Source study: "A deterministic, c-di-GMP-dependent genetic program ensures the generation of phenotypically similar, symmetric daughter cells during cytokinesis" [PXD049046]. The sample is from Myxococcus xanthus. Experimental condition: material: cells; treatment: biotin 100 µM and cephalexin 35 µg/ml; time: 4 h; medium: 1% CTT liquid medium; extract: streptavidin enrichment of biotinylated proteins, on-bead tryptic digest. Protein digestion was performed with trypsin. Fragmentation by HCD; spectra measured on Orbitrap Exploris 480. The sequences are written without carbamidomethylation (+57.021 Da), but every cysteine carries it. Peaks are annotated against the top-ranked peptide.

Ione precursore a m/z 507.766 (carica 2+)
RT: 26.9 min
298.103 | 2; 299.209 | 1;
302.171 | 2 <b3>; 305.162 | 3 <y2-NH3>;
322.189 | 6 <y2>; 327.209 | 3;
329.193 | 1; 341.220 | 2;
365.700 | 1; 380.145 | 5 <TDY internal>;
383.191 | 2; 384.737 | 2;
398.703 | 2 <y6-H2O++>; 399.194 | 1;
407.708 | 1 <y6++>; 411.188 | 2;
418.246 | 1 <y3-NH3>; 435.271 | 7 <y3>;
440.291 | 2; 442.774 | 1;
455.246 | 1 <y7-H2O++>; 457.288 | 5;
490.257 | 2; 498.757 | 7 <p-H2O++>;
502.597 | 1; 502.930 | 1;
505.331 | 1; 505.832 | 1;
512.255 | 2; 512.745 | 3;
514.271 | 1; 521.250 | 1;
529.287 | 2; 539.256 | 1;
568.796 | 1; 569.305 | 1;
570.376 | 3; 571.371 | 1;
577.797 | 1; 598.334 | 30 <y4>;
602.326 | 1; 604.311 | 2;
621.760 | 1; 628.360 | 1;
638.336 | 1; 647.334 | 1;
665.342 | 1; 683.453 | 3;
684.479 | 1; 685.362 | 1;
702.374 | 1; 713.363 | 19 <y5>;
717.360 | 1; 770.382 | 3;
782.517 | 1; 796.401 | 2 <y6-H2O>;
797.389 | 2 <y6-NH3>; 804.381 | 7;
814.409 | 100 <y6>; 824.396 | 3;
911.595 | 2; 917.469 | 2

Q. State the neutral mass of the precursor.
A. 1013.517 Da, found by subtracting 1.00728 from the m/z and multiplying the difference by 2.

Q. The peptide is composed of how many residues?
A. The peptide has 8 residues.

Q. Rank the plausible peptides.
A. {"SITDYIFR": 0.99}

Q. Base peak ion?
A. Peak at m/z 814.409, assigned y6: the last 6 residues (TDYIFR), charge 1+.

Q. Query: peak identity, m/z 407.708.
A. m/z 407.708 is identified as y6++, representing the last 6 residues (TDYIFR), charge 2+.

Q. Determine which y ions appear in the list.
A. y2, y3, y4, y5 and y6.